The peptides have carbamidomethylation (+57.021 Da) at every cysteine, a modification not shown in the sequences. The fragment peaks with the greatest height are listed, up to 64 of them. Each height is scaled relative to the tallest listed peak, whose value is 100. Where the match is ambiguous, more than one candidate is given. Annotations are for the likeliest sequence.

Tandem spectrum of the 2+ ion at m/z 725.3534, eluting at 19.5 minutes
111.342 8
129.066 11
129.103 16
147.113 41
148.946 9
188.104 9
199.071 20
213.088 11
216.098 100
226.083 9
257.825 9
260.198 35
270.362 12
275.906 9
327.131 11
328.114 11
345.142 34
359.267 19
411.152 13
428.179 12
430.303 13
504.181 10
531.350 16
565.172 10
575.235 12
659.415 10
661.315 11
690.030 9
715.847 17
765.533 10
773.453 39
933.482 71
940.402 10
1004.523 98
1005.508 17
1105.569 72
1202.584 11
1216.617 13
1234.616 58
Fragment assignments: 216.098 (b(2)); 1004.523 (y(9)); 1105.569 (y(10)); 933.482 (y(8)); 1234.616 (y(11)); 147.113 (y(1)); 773.453 (y(7)); 260.198 (y(2)); 345.142 (b(3)); 199.071 (b(2)-NH3); 359.267 (y(3)); 129.103 (y(1)-H2O); 531.350 (y(5)); 430.303 (y(4)); 428.179 (b(4)-H2O); 328.114 (b(3)-NH3); 327.131 (b(3)-H2O); 659.415 (y(6)); 188.104 (a(2))
Likeliest peptide: TNETACNQTAVIK (0.99)
PTMs: only the fixed ones
Calculated monoisotopic mass: 1448.6929 Da
Explained intensity: 76%
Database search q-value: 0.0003

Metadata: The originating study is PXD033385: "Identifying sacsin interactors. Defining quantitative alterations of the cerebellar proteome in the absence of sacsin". Organisms in this study: Homo sapiens and Mus musculus. Conditions of this sample: strain: C57BL/6; material: cerebellum; genotype: Sacs knockout; extract: whole tissue lysate (8 M urea); method: Orbitrap Exploris 480. Protease used: trypsin. Precursors were fragmented using HCD.